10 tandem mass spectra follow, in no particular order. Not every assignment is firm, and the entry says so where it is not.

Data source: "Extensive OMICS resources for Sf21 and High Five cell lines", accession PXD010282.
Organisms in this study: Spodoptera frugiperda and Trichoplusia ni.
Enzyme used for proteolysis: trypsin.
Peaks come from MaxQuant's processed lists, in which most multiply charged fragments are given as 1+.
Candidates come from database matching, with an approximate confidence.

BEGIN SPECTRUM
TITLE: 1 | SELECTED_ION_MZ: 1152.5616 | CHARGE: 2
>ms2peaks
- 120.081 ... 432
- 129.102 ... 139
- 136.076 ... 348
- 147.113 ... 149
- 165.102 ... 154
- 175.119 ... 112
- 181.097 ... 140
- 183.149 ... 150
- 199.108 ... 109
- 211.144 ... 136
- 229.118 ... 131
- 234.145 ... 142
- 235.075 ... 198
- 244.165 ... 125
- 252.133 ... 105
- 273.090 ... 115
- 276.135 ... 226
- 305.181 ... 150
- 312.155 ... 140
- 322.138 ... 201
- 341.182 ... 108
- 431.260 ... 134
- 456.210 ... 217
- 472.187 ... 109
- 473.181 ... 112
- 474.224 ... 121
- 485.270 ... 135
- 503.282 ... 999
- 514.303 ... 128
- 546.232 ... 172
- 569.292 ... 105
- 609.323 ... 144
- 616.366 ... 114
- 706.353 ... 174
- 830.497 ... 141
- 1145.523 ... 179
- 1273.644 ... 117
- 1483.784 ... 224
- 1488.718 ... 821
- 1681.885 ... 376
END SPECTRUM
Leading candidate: SGTLDLVEPFVTSHNPSEFAR isolated at M+1 - highly likely
Modified residues: none | Formula: C102H155N27O34
Fragment ions:
imm F	120.081
y1	175.119
b4-H2O	341.182
b5-H2O	456.210
b5	474.224
b6-H2O	569.292
y6	706.353
y10	1145.523
y13	1488.718

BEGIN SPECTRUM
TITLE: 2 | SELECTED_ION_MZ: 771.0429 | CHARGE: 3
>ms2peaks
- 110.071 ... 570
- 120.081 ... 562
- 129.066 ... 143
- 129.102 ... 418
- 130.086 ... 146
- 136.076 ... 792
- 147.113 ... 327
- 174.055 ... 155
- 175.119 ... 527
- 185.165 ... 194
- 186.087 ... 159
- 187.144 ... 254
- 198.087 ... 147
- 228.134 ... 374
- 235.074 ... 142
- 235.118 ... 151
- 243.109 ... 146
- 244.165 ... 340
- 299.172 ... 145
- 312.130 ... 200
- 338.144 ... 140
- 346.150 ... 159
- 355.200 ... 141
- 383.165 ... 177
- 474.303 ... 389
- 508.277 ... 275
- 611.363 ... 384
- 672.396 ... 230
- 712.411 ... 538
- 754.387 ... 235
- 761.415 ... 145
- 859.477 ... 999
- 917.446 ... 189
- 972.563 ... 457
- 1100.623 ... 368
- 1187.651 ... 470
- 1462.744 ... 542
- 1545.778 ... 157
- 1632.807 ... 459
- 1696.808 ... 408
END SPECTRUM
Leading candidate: AGGGSATLSM(ox)GW(diox)SGAIFTHSVLR - highly likely
Modified residues: oxidation on M10 and dioxidation on W12 | Formula: C99H155N29O33S | Precursor mass error: +0.3 ppm
Fragment ions:
imm H	110.071
imm F	120.081
b2	129.066
y1	175.119
b3	186.087
int(SM(ox))	235.074
b4	243.109
b5-H2O	312.130
b6-H2O	383.165
y4	474.303
y5	611.363
y6	712.411
y7	859.477
y8	972.563
y10	1100.623
y11	1187.651
y13	1462.744
y14-CH4SO	1545.778
y15-CH4SO	1632.807
y15	1696.808

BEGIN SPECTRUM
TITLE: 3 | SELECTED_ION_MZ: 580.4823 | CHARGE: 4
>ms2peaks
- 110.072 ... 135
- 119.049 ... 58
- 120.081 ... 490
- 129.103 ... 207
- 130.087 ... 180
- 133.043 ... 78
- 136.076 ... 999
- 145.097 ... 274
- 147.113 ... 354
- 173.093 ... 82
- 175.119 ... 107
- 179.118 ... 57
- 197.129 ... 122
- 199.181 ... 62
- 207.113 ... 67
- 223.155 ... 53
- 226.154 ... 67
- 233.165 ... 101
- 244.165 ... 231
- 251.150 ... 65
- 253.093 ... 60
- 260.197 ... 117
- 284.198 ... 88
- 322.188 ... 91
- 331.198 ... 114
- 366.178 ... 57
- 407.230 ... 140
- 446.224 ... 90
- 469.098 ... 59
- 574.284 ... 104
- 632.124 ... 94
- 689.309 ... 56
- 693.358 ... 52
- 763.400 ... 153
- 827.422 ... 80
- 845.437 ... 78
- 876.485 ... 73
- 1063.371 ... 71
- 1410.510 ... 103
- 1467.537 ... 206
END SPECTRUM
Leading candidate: TAYSYFYEAFEGYDGADSPK, carrying a calcium ion in place of two protons (+37.947 Da) at an undetermined site - highly likely
Fragment ions:
imm F	120.081
y1-H2O	129.103
y1-NH3	130.087
imm Y	136.076
a2	145.097
y1	147.113
b2	173.093
y2-H2O	226.154
y2	244.165
y3	331.198
y4	446.224
y6	574.284
y7	689.309
b8	1063.371
b11	1410.510
b12	1467.537

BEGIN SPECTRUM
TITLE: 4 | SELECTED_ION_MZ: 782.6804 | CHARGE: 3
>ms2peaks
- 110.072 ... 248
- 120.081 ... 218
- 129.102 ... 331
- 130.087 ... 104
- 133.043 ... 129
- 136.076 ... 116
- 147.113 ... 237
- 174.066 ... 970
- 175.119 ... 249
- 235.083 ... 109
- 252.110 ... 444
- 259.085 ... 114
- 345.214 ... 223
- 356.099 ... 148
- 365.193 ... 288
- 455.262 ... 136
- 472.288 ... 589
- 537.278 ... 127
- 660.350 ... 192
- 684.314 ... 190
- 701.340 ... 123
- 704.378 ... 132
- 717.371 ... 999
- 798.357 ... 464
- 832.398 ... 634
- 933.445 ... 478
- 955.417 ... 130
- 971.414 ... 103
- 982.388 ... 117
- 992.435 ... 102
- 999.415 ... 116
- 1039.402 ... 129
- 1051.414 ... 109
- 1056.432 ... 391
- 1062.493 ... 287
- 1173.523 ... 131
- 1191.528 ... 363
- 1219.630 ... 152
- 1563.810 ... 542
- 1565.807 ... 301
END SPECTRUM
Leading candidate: FDREEC(cam)VDQAM(ox)MISGYHIK isolated at M+1 - less likely or FDREEC(cam)VDQAMM(ox)ISGYHIK isolated at M+1 - less likely or FDREEC(cam)VDQ(deam)AM(ox)MISGYHIK - less likely
Fragment ions for the leading candidate:
imm H	110.072
imm F	120.081
y1-H2O	129.102
y1-NH3	130.087
imm C(cam)	133.043
imm Y	136.076
y1	147.113
y6	704.378
y16-NH3^2	955.417
b8	1051.414

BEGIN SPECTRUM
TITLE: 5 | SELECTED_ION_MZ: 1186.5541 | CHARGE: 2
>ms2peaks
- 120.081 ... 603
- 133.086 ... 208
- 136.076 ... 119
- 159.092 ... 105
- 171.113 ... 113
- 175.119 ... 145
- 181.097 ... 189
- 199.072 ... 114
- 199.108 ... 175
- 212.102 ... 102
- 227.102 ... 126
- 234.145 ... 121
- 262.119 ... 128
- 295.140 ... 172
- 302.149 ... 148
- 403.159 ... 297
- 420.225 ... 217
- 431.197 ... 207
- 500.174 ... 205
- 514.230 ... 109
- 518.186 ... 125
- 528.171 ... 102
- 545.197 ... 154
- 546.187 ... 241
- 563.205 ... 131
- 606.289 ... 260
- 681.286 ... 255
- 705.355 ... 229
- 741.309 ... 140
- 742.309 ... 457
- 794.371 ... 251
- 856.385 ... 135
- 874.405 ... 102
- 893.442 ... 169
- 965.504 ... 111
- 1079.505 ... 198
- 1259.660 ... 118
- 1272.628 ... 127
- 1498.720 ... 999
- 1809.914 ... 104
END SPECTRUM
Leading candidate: EN(deam)GFNPTIPESGYFIVADWSK - more likely than not or ENGFN(deam)PTIPESGYFIVADWSK - less likely
Fragment ions for the leading candidate:
imm F	120.081
imm Y	136.076
imm W	159.092
int(VA)	171.113
int(PT-H2O)	181.097
int(PT)	199.108
int(NP)	212.102
int(PE)	227.102
y2	234.145
int(FN)	262.119
y3	420.225
b5-H2O	545.197
b5-NH3	546.187
b5	563.205
y5	606.289
int(PESGYF)	681.286
y6	705.355
b8-H2O	856.385
b8	874.405
y8	965.504
y11	1272.628
y13	1498.720
y16	1809.914

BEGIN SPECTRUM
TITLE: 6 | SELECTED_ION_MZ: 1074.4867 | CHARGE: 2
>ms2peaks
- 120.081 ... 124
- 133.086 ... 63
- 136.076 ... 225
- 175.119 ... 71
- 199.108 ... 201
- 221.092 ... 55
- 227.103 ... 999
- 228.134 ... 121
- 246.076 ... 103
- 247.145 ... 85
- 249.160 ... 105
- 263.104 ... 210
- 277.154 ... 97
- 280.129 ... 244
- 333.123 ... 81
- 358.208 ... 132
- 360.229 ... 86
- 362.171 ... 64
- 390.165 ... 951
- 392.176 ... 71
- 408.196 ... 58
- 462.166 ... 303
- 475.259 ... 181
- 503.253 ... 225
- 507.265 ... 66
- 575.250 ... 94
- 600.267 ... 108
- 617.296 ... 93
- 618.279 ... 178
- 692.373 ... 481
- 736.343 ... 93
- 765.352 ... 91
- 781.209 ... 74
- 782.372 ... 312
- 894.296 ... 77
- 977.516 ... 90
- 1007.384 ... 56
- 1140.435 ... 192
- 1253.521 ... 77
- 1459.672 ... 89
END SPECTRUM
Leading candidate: VFIM(ox)DNC(cam)EDLIPEYLNF - almost certain
Modified residues: oxidation on M4 and carbamidomethylation on C7 | Formula: C97H142N20O31S2 | Precursor mass error: -0.1 ppm
Fragment ions:
imm F	120.081
imm Y	136.076
b2	247.145
y2-NH3	263.104
y2	280.129
b3	360.229
int(PEY)	390.165
int(FIM(ox))	408.196
int(IPEY)	503.253
b4	507.265
int(PEYLN)	617.296
y6-NH3	765.352
y6	782.372
b9	1140.435
b10	1253.521

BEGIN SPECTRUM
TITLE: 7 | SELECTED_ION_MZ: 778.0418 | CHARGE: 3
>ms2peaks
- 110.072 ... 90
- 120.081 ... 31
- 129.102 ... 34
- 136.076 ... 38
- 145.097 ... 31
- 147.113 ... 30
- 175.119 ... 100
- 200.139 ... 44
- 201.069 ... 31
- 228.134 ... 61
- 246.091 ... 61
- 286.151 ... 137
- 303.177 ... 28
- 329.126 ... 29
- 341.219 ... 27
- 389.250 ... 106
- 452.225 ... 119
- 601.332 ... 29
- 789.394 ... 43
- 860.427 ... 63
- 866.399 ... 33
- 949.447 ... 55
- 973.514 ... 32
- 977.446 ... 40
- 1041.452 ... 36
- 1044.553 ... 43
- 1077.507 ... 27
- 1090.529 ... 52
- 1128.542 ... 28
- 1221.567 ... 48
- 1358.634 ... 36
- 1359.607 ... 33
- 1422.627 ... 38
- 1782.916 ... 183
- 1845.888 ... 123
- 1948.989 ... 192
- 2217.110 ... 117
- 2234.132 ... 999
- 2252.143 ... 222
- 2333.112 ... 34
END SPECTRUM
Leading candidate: REPS(ph)PERDQIALAGMPDITR - almost certain
Modified residues: phosphorylation on S4 | Formula: C94H159N30O35PS | Precursor mass error: -0.3 ppm
Fragment ions:
y1	175.119
b2	286.151
y3	389.250
b4-H3PO4	452.225
y5	601.332
y7	789.394
y8	860.427
b15^2	866.399
b8-H3PO4	949.447
y9	973.514
y10	1044.553
b9-H3PO4	1077.507
b11	1359.607
y16	1782.916
b17-H3PO4	1845.888
y18-H3PO4	1948.989

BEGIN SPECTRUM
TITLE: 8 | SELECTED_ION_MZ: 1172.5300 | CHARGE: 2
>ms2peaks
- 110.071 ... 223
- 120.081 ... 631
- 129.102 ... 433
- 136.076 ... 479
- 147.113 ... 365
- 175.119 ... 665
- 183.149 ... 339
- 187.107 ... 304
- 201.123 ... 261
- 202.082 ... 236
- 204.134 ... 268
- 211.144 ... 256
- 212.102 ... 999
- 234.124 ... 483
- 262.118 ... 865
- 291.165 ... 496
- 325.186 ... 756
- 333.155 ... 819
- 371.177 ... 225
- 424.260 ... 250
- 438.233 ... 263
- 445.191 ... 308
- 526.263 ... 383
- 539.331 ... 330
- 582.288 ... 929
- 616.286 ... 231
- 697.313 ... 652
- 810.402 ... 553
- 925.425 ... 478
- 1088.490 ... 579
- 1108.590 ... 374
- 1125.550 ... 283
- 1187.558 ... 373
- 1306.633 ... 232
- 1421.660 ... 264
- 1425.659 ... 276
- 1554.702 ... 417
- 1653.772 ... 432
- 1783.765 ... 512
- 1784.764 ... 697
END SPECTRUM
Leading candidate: NFAAGM(ox)SGGIAYVYDIDGSFSGK isolated at M+1 - almost certain
Modified residues: oxidation on M6 | Formula: C104H151N25O35S
Fragment ions:
imm F	120.081
y1-H2O	129.102
imm Y	136.076
y1	147.113
y2-NH3	187.107
int(SGG)	202.082
y2	204.134
a2	234.124
b2	262.118
y3	291.165
b3	333.155
y4	438.233
y6	582.288
y7	697.313
y8	810.402
y9	925.425
y10	1088.490
y11	1187.558
y13	1421.660

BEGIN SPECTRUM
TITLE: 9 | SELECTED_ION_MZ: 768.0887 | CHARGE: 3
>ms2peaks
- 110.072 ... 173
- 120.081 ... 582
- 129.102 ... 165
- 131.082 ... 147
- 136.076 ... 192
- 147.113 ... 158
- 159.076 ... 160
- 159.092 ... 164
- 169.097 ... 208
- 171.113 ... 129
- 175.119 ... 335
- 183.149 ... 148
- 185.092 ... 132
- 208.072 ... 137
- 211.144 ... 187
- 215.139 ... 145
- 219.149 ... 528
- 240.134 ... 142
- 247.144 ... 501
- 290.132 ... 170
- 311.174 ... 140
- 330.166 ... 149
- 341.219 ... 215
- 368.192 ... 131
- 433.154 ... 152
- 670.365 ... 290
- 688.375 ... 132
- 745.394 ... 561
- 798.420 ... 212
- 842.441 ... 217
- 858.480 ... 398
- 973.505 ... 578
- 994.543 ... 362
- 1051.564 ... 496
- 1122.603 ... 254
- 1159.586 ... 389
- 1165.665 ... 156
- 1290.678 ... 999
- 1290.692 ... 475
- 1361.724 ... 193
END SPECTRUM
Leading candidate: SALGGLSELLAPAAGPVQTTGVHR - highly likely
Modified residues: none | Formula: C100H168N30O32 | Precursor mass error: +0.1 ppm
Fragment ions:
imm H	110.072
a2	131.082
b2	159.076
y1	175.119
int(APA)	240.134
b4-H2O	311.174
int(LSE)	330.166
int(LGGL)	341.219
b5-H2O	368.192
y6	670.365
y7	798.420
y9	994.543
y10	1051.564
y11	1122.603
y13	1290.692
y14	1361.724

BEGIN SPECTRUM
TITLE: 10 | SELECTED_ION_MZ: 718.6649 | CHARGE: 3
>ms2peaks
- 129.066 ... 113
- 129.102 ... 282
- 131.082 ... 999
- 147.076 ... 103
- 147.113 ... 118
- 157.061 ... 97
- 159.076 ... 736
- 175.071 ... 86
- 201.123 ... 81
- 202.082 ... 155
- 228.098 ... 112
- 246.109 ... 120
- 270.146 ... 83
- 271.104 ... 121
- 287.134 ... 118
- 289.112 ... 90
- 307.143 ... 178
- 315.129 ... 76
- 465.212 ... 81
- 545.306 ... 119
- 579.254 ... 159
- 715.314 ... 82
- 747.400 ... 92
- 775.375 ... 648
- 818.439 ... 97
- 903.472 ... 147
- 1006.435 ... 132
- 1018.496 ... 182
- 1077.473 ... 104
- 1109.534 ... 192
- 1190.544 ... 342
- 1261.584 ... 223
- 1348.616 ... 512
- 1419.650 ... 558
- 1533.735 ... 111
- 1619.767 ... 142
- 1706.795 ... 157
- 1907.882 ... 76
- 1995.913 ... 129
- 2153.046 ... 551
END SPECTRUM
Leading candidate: SASSNSSLASAGDDKPVNGTC(cam)K isolated at M+1 - almost certain
Modified residues: carbamidomethylation on C21 | Formula: C84H141N27O37S
Fragment ions:
int(AG)	129.066
y1-H2O	129.102
a2	131.082
int(SS-CO)	147.076
y1	147.113
int(SS-H2O)	157.061
b2	159.076
int(SS)	175.071
int(SL)	201.123
int(SN)	202.082
b3-H2O	228.098
b3	246.109
int(SSN-H2O)	271.104
int(ASAG)	287.134
int(SSN)	289.112
y2	307.143
b4-H2O	315.129
y4	465.212
y5	579.254
y7	775.375
y8	903.472
y9	1018.496
y11	1190.544
y12	1261.584
y13	1348.616
y14	1419.650
y16	1619.767
y17	1706.795
y19	1907.882